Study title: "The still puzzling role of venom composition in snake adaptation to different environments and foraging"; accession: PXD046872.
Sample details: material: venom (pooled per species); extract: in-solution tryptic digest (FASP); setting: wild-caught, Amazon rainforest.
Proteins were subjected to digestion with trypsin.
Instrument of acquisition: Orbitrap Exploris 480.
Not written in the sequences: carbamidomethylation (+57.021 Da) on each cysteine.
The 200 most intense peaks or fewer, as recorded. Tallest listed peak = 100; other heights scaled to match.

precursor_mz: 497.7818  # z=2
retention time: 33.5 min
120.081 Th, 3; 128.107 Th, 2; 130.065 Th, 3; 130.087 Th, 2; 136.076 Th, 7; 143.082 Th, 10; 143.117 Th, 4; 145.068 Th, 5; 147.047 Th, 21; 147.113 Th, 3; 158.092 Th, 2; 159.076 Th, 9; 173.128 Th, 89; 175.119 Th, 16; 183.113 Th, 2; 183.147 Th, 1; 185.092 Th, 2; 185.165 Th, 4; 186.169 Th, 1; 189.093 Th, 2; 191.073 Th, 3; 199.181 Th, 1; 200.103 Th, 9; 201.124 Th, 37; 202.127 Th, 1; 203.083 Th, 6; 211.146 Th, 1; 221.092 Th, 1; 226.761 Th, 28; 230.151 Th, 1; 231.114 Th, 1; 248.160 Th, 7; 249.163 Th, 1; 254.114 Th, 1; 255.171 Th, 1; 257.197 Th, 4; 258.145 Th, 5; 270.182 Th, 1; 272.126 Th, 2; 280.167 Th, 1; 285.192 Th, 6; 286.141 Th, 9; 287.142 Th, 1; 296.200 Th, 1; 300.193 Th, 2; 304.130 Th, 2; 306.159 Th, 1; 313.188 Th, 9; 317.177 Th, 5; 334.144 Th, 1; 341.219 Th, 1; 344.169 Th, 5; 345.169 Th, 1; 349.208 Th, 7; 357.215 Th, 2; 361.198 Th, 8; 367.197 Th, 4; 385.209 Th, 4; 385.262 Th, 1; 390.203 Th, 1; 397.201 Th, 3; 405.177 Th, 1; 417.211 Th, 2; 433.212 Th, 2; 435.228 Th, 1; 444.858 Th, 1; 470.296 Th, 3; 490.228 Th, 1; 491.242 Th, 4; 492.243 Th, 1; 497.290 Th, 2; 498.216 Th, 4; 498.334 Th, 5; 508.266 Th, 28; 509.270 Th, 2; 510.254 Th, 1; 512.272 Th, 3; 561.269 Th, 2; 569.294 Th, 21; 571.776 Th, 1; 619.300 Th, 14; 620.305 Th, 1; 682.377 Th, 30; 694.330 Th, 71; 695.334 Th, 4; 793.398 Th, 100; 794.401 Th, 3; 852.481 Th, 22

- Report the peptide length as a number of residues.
  The peptide is 9 residues long.

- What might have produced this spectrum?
  - [Carbamyl]-VGIIGYTTK - very likely, 90%

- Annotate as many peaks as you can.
  147.11 [y_1] | 248.16 [y_2] | 349.21 [y_3] | 512.27 [y_4] | 569.29 [y_5] | 682.38 [y_6] | 852.48 [y_8] | 143.08 [b_1] | 200.10 [b_2] | 313.19 [b_3] | 130.09 [y_1-NH3] | 230.15 [y_2-H2O] | 285.19 [a_3] | 341.22 [int GIIG] | 136.08 [imm. Y] | 249.16 [y_2 isotope]

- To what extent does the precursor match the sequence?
  The computed m/z is 497.7820; the error is therefore -0.5 ppm.